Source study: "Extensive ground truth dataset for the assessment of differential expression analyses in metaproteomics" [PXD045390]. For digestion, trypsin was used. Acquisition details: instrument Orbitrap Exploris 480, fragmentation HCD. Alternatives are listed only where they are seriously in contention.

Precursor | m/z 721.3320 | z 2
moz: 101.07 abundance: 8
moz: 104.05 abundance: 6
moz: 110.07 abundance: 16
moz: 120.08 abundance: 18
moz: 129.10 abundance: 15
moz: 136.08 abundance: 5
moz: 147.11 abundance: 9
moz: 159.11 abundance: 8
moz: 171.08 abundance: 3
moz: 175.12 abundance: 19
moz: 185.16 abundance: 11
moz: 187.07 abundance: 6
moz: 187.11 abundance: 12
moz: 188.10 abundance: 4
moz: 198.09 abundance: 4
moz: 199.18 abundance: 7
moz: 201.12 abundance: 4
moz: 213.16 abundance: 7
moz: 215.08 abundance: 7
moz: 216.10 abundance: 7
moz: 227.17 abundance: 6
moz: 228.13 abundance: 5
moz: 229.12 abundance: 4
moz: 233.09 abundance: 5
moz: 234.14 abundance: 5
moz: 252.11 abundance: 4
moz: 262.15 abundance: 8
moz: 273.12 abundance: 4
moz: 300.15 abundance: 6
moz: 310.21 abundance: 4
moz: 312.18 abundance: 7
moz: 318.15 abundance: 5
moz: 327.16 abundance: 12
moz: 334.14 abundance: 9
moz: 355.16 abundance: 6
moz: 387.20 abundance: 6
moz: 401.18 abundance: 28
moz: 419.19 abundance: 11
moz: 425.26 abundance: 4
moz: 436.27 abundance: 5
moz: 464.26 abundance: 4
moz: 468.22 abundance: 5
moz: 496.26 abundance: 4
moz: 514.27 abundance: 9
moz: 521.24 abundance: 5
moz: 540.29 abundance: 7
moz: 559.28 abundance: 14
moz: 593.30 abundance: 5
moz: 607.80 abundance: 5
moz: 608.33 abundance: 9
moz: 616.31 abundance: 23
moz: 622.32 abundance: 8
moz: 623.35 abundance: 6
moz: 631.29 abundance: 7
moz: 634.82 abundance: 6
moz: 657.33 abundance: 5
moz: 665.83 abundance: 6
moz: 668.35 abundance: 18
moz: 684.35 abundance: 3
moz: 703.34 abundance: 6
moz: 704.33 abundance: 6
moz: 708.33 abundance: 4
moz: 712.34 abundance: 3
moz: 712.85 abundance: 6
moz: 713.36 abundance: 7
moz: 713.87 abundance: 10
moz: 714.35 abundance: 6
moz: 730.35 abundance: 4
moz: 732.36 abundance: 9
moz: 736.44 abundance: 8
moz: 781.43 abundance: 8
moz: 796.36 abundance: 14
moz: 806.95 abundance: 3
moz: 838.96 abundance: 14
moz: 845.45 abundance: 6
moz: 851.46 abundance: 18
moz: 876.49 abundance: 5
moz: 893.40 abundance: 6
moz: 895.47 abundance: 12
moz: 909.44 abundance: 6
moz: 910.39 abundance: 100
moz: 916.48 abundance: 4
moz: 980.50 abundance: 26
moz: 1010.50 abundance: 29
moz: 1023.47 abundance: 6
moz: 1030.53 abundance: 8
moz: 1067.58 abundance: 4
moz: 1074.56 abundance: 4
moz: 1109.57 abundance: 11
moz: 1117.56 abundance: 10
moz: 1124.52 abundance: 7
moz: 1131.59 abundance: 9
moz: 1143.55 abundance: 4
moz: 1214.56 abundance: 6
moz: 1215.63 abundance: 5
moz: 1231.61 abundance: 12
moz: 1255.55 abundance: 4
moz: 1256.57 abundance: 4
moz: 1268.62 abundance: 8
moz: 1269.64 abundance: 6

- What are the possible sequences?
  1. SVMTIPSYADDSR	99%

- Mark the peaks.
  175.12 is y1; 262.15 is y2; 910.39 is y8; 1023.47 is y9; 1124.52 is y10; 187.11 is b2; 318.15 is b3; 419.19 is b4; 401.18 is b4-18; 514.27 is b5-18; 159.11 is a2; 104.05 is M immonium; 136.08 is Y immonium

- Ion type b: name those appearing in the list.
  b2, b3 and b4.